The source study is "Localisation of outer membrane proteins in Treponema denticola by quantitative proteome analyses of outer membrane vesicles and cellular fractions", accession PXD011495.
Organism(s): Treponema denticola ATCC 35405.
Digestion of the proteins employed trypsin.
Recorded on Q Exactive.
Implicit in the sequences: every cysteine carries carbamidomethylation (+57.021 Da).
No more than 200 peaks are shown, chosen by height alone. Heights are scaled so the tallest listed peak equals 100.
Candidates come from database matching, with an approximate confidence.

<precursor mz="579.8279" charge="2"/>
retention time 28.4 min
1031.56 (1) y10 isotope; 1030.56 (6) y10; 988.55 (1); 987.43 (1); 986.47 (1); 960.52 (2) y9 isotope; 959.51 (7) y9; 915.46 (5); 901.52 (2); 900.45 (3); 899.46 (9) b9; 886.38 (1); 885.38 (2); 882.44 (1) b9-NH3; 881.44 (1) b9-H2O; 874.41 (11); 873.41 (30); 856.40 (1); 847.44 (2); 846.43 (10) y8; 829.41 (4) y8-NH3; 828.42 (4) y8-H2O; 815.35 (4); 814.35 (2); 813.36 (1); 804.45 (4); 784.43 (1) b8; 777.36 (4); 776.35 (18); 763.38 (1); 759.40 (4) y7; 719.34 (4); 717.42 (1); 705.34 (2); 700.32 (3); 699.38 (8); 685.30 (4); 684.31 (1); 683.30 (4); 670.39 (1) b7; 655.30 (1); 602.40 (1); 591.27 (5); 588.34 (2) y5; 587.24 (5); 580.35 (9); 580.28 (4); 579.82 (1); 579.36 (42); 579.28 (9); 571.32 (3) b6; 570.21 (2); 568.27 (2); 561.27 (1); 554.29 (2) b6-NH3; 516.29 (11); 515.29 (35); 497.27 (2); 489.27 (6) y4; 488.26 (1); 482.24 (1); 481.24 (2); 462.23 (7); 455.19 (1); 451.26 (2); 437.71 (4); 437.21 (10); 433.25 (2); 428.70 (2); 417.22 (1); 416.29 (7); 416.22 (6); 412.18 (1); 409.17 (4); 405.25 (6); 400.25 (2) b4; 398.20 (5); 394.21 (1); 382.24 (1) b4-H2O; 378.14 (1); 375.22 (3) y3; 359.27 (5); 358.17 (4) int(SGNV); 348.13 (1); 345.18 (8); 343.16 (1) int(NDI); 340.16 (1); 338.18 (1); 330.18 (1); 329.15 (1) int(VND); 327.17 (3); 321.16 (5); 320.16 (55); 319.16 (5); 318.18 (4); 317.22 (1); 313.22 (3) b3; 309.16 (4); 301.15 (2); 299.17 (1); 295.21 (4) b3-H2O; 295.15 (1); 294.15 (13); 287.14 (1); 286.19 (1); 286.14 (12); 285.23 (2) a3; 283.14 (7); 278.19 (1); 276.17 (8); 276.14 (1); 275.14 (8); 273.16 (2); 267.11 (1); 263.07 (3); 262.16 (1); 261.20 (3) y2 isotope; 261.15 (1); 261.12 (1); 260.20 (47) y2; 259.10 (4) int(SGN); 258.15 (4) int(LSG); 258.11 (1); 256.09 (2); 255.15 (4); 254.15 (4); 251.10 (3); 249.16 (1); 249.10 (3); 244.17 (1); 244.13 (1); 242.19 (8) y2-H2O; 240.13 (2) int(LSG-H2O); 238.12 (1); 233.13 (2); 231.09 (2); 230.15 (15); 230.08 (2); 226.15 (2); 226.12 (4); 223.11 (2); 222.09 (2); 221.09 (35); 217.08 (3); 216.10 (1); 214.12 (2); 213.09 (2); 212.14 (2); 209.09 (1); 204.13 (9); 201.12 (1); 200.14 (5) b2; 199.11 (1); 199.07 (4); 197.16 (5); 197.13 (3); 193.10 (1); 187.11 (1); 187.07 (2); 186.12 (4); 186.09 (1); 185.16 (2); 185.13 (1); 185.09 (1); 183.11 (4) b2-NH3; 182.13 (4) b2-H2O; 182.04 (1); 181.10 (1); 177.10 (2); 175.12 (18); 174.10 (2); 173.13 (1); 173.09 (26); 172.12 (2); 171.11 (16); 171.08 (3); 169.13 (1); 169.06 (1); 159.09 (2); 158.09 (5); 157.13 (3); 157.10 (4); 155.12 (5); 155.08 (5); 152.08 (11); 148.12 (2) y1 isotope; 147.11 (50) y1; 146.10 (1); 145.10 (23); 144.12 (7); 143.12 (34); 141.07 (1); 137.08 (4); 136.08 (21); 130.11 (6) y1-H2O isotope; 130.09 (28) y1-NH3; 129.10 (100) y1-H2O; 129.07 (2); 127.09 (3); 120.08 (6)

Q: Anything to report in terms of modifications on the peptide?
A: No, nothing to report.

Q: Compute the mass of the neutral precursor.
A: Multiplying (m/z − 1.00728) by 2 gives a neutral mass of 1157.641 Da.

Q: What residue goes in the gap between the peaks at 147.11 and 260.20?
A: The spacing of 113.09 matches leucine or isoleucine (L/I), whose residue mass is 113.08.

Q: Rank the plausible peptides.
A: KALSGNVNDIK (0.99)

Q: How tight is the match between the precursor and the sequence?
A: Calculated m/z 579.8275 implies an error of +0.7 ppm.

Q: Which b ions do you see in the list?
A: b2, b3, b4, b6, b7, b8 and b9.

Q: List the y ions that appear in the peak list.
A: y1, y2, y3, y4, y5, y7, y8, y9 and y10.

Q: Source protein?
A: Lipoprotein (TDE_0732, Q73PR4), residues 375 to 385.